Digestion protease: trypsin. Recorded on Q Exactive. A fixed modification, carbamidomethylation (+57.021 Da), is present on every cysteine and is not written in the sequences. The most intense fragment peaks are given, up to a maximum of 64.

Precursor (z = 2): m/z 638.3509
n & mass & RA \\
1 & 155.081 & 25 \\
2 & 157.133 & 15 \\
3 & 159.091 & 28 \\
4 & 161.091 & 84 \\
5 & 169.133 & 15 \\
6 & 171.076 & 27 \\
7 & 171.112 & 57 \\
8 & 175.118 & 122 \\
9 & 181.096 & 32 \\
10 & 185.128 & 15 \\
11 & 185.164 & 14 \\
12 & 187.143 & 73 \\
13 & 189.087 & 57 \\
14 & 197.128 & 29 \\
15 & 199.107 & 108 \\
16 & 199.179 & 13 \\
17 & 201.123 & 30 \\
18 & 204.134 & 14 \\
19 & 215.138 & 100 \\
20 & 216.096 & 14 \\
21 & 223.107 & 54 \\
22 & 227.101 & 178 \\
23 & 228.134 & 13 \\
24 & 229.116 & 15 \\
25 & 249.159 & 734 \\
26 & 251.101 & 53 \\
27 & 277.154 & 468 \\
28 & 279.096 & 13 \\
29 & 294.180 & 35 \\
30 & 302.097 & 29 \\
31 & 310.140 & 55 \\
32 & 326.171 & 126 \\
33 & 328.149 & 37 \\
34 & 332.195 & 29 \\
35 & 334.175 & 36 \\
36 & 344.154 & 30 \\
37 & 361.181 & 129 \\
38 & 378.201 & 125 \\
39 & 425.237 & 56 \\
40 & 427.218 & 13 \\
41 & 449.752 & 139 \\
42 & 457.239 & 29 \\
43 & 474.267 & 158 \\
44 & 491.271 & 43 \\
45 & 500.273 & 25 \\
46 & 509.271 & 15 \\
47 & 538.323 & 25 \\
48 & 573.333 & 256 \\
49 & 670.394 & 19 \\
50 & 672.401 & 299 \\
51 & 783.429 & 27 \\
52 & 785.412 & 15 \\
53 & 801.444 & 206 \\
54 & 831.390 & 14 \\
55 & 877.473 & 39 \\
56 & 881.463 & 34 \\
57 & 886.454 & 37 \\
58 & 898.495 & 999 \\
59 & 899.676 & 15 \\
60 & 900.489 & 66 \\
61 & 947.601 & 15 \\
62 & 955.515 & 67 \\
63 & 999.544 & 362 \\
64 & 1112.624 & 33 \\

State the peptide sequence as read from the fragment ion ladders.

Precursor neutral mass is 1274.687 Da (m/z 638.3509, charge state 2+).

Reading the y ions from the C-terminus, with water plus a proton (19.018) as the start:
y1 175.118: +156.100 = R
y(n) 361.181: +186.063 = a gap consistent with W, or A + D, or E + G
y(n) 474.267: +113.086 = L/I
y(n) 573.333: +99.066 = V
y(n) 672.401: +99.068 = V
y(n) 801.444: +129.043 = E
y(n) 898.495: +97.051 = P
y(n) 999.544: +101.049 = T
y(n) 1112.624: +113.080 = L/I
Mass difference, last y ion to MH+: 163.07 = Y

The b ladder begins at 1.007 (a proton) and is read from the N-terminus:
b2 277.154: +276.147 = a gap consistent with L/I + Y
b3 378.201: +101.047 = T

From these steps alone: YLTPEVVL[186.063]R. Each L may be isoleucine.

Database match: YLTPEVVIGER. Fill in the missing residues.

The gap of 186.063 is GE, calculated 186.064.
Whole peptide: calculated 1274.687 Da, measured 1274.687.

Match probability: 0.99
Labelled peaks: {"175.118": "y1", "361.181": "y3", "474.267": "y4", "573.333": "y5", "672.401": "y6", "801.444": "y7", "898.495": "y8", "449.752": "y8++", "999.544": "y9", "500.273": "y9++", "1112.624": "y10", "277.154": "b2", "378.201": "b3", "344.154": "y3-NH3", "783.429": "y7-H2O", "881.463": "y8-NH3", "491.271": "y9-H2O++", "457.239": "b4-H2O", "249.159": "a2", "171.112": "internal-IG", "181.096": "internal-TP-H2O", "187.143": "internal-LT-CO", "197.128": "internal-LT-H2O", "199.107": "internal-TP", "201.123": "internal-EV-CO", "215.138": "internal-LT", "227.101": "internal-PE", "229.116": "internal-EV", "310.140": "internal-TPE-H2O", "326.171": "internal-PEV", "328.149": "internal-TPE", "425.237": "internal-PEVV", "427.218": "internal-TPEV", "538.323": "internal-PEVVI"}